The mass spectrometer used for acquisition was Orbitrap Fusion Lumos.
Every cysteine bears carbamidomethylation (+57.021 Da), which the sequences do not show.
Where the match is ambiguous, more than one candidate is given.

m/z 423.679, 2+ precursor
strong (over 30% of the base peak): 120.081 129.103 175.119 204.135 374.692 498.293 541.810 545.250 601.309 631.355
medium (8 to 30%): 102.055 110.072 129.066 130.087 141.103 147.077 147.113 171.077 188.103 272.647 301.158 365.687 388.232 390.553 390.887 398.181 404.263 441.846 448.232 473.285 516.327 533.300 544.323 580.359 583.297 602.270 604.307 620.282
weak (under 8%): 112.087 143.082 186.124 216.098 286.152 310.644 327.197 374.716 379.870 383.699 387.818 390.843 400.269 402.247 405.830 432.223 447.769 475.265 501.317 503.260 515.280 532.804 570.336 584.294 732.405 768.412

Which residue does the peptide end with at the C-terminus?
Lysine, K.

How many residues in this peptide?
It contains 7 residues.

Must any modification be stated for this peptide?
Yes. Modification(s): phosphorylation on S2.

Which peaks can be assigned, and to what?
Imm-R-NH3 112.087
Imm-F 120.081
y1-H2O 129.103
y1-NH3 130.087
y1 147.113
y2-H2O 186.124
y2 204.135
y6-H3PO4 2+ 301.158
parent-H3PO4 2+ 374.692
y4 475.265
b5-H3PO4 545.250
y6-H3PO4 601.309
b6-H3PO4 602.270

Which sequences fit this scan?
FS[Phospho]GDRGK - 98%

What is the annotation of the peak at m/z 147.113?
The identity of the m/z 147.113 peak is y1: the last residue (K), charge 1+.

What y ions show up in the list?
y1, y2 and y4.